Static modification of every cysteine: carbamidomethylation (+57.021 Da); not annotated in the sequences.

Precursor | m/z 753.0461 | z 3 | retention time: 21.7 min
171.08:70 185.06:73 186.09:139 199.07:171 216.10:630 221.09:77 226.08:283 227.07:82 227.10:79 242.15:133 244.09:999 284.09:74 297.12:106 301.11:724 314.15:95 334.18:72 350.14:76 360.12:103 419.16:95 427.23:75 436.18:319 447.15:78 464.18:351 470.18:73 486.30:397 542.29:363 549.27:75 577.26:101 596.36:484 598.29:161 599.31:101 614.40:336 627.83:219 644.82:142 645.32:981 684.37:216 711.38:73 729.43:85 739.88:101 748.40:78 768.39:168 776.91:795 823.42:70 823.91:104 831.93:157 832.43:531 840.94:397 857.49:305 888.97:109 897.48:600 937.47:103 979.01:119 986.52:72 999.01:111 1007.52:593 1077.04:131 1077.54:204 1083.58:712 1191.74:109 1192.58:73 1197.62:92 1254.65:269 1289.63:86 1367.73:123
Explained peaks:
486.30  y4
614.40  y5 +K
729.43  y6 +D
857.49  y8 +GA
986.52  y9 +E
1083.58  y10 +P
542.29  y10++
1197.62  y11 +N
1254.65  y12 +G
627.83  y12++
1367.73  y13 +L
684.37  y13++
748.40  y14++ +Q
776.91  y15++ +G
840.94  y16++ +Q
897.48  y17++ +L
979.01  y18++ +Y
1007.52  y19++ +G
244.09  b2 +NE
301.11  b3 +G
464.18  b4 +Y
577.26  b5 +L
739.88  y14-NH3++
768.39  y15-NH3++
831.93  y16-H2O++
832.43  y16-NH3++
888.97  y17-NH3++
999.01  y19-NH3++
226.08  b2-H2O
227.07  b2-NH3
284.09  b3-NH3
447.15  b4-NH3
216.10  a2
436.18  a4
549.27  a5
186.09  int. QG
221.09  int. GY
227.10  int. PE
242.15  int. LQ
314.15  int. QGQ
334.18  int. GYL
350.14  int. EGY
427.23  int. LQGQ
470.18  int. PEGAD
598.29  int. PEGADK
Best match: NEGYLQGQLGNPEGADKPNKK
Confidence: 99%
Competing matches: none
Calculated monoisotopic mass: 2256.1135 Da | Mass error: +1.3 ppm | Bonds covered: 15 of 20 | Source protein: Fructose-bisphosphate aldolase (fbaA, A0A6L9JJG4) | Taxon: Photorhabdus laumondii | Order taken from the database: N1-E2, G14-A15, P18-K21

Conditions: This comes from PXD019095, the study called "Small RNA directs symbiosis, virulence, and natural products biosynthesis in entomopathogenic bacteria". This one is from Photorhabdus laumondii. The proteins had been digested by trypsin. Spectra from Q Exactive.